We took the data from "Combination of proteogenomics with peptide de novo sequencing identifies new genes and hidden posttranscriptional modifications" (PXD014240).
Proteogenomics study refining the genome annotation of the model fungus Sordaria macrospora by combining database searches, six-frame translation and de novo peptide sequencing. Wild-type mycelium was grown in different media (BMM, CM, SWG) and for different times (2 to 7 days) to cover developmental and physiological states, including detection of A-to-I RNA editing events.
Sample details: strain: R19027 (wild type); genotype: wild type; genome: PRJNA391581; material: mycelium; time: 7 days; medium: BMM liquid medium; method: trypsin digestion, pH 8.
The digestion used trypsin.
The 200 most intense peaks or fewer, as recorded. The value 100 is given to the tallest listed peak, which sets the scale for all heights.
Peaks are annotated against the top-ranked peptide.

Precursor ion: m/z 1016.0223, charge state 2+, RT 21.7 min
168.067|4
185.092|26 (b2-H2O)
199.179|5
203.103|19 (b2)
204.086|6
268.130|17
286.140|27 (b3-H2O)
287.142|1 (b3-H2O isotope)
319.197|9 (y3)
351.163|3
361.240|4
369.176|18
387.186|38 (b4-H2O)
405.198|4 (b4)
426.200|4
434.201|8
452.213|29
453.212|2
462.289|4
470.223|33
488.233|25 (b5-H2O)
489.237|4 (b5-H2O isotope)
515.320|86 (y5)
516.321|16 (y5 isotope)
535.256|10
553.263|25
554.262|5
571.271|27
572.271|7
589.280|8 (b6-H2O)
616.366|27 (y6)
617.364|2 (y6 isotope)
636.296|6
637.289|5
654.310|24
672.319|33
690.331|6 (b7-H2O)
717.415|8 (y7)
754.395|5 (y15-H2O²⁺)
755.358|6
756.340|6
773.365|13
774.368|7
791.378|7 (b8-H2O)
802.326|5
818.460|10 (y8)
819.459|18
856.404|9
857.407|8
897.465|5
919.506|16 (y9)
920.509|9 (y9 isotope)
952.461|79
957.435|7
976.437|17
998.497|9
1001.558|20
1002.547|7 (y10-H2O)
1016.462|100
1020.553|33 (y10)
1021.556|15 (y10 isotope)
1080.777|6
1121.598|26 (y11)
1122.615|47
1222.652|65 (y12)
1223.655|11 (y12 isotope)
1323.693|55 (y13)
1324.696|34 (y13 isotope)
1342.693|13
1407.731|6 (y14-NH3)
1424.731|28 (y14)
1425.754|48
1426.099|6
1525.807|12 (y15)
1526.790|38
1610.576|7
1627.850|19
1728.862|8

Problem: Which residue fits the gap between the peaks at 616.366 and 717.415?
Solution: Difference 101.049, in line with threonine (T) (residue mass 101.048).

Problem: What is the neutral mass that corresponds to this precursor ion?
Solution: 2030.030 Da, i.e. (m/z − 1.00728) × 2.

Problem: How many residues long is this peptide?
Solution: Residue count: 20.

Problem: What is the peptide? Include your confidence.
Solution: TTTTTTTTTTTTTTTPVTAK (almost certain, 99%)

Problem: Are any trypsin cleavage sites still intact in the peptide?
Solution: No missed sites.

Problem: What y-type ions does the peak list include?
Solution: y3, y5, y6, y7, y8, y9, y10, y11, y12, y13, y14 and y15.

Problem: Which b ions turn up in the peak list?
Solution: b2 and b4.